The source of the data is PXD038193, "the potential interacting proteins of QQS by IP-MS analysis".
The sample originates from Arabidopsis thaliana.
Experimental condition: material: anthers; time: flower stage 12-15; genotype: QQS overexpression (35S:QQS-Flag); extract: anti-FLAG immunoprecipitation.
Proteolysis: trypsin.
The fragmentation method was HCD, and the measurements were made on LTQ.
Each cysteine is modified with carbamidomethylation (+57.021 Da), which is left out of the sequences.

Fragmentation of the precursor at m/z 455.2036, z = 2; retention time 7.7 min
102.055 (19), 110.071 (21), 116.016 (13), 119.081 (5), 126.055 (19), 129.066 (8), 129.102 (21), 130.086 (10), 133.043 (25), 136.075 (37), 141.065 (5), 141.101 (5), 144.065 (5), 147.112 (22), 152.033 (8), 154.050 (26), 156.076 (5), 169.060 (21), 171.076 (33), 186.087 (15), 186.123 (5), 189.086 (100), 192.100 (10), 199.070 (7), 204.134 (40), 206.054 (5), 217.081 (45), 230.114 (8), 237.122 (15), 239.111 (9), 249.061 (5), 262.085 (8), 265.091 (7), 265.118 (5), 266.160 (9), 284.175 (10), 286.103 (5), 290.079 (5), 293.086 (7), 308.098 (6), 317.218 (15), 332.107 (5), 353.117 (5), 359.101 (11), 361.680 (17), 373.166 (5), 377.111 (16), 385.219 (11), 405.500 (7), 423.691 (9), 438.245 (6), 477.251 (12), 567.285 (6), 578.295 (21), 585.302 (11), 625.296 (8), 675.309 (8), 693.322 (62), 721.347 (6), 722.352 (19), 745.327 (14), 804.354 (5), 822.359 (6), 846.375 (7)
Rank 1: SEDTCIGK
Estimated confidence: 0.99
Mods: only the fixed ones; Formula: C35H60N10O16S; Calculated monoisotopic mass: 908.3909 Da; Backbone bonds with an ion: 7 of 7; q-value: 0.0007
Peak labels:
mz,ion
147.112,y1
204.134,y2
317.218,y3
477.251,y4
578.295,y5
693.322,y6
822.359,y7
217.081,b2
332.107,b3
129.102,y1-18
130.086,y1-17
186.123,y2-18
675.309,y6-18
804.354,y7-18
199.070,b2-18
189.086,a2
359.101,internal DTC-18
377.111,internal DTC
102.055,immonium E
133.043,immonium C(cam)